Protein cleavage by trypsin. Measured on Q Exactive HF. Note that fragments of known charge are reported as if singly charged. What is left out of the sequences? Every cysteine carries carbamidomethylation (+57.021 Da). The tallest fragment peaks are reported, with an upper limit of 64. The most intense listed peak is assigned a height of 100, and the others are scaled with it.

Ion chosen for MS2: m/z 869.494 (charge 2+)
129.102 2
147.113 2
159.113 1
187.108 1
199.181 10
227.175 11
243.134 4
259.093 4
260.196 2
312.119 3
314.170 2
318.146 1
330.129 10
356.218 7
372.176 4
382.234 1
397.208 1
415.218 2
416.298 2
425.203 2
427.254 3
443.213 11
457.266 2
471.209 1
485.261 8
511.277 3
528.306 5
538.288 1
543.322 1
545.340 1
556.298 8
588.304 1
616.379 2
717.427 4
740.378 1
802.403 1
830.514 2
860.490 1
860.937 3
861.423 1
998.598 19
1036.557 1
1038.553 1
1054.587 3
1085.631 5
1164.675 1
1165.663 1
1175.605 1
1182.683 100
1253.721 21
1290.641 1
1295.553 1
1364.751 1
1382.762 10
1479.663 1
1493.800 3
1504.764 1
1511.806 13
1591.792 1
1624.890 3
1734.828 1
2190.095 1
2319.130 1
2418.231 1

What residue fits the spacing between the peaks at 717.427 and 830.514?
A residue mass of 113.084, that of leucine or isoleucine (L/I), matches the observed gap of 113.087.

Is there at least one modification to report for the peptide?
Negative.

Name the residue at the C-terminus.
Residue: lysine (K).

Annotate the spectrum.
y11 (1182.683), y12 (1253.721), y9 (998.598), y14 (1511.806), LEEA internal (443.213), b2 (227.175), EEA internal (330.129), y13 (1382.762), a2 (199.181), b4 (485.261), b5 (556.298), b3 (356.218), a5 (528.306), y10 (1085.631), EE internal (259.093), LEE internal (372.176), LE internal (243.134), y6 (717.427), EEA-H2O internal (312.119), y15 (1624.890), y14-H2O (1493.800), AEL internal (314.170), y3 (416.298), y7 (830.514), LTAE internal (415.218), y5 (616.379), a4 (457.266), y1 (147.113), y1-H2O (129.102), b5-H2O (538.288), y13-H2O (1364.751), b7 (740.378), y11-NH3 (1165.663), precursor-H2O++ (860.490), y4 (545.340), y10++ (543.322), y11-H2O (1164.675)

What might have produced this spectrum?
LLEEAPSPALTAELRK
Confidence: 99%

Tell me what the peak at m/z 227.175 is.
Ion b2 is the peak at m/z 227.175: the first 2 residues (LL), charge 1+.

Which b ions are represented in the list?
b2, b3, b4, b5 and b7.